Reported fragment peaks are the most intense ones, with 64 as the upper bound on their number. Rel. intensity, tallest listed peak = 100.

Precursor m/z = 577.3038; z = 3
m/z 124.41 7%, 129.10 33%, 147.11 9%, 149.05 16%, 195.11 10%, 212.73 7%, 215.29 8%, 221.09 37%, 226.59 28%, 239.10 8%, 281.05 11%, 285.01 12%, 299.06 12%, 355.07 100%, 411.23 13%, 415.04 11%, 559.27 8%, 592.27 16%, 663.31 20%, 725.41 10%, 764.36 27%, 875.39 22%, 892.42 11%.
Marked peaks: [(129.10, "b2^2"), (147.11, "y1"), (411.23, "b7-NH3^2"), (592.27, "y5"), (663.31, "y6"), (764.36, "y7"), (875.39, "y8-NH3"), (892.42, "y8")]
Best match: KKQPDQLQTADGW(+15.99)AK (outside chance)
Measured neutral mass: 1728.890 Da

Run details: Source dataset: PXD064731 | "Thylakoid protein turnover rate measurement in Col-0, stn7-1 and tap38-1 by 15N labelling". Organism: Arabidopsis thaliana. Recorded for this sample: strain: Col-0; genotype: wild type; treatment: 15N metabolic labelling. Protease: trypsin. Recorded with HCD fragmentation (instrument: Orbitrap Exploris 240).